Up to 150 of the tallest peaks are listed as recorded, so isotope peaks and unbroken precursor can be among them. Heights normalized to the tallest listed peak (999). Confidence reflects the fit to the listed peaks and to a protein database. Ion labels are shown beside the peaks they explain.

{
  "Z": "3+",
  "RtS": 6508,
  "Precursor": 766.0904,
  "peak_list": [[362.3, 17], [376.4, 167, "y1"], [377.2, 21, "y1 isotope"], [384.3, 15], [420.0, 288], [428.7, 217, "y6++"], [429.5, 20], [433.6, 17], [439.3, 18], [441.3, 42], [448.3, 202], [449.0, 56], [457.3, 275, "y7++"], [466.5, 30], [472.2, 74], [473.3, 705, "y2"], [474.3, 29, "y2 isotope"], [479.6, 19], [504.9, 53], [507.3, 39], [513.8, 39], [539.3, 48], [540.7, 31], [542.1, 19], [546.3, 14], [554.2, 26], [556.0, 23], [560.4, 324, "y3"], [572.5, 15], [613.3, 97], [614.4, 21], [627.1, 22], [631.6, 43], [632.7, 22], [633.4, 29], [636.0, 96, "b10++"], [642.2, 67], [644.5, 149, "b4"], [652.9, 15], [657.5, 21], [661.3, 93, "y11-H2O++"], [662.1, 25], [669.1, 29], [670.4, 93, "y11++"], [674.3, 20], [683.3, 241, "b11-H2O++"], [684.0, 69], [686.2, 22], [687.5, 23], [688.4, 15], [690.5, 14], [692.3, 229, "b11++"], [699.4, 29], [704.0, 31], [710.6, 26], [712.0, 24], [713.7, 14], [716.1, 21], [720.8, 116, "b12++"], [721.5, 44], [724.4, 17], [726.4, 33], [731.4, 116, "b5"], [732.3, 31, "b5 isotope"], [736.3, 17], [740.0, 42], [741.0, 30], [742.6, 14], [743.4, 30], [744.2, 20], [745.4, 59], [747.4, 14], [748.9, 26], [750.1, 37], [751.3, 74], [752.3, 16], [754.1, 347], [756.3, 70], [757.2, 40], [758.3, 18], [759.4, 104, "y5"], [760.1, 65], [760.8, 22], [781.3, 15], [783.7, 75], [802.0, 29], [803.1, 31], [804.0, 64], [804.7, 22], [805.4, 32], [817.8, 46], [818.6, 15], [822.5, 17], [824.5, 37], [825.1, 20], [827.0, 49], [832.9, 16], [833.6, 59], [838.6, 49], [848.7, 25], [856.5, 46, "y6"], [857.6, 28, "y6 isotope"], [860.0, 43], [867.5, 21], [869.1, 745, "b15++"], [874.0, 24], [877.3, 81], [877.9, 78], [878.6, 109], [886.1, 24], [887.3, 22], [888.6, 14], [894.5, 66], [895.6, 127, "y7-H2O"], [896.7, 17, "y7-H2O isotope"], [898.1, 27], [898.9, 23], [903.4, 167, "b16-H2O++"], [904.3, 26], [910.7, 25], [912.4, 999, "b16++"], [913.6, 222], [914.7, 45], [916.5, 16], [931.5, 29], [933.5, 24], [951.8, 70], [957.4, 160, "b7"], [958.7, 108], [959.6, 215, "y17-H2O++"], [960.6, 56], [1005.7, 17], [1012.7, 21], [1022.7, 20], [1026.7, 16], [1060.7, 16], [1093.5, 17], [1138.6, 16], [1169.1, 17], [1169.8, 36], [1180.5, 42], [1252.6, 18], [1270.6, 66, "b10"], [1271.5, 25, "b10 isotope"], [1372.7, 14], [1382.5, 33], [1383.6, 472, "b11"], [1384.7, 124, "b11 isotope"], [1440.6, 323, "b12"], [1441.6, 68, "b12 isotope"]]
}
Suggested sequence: (tmt)-MGLISPEPDTLGPQASPK(tmt)
Confidence: 99%
Modifications: a TMT 6/10/11-plex tag on the N-terminus and a TMT 6/10/11-plex tag on K18
Molecular formula: C96[13C]8H172N22[15N]2O31S
Matched intensity: 57%
Protein: Apoptosis facilitator Bcl-2-like protein 14 (bcl2l14, A0A671X9T3)
Taxon: Sparus aurata
Neutral mass: 2295.249 Da

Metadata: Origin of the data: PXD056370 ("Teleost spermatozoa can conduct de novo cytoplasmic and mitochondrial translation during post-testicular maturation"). Species sampled: Sparus aurata. Digestion: trypsin. Fragmentation type: CID. MS2 resolution: low (0.5 m/z tolerance).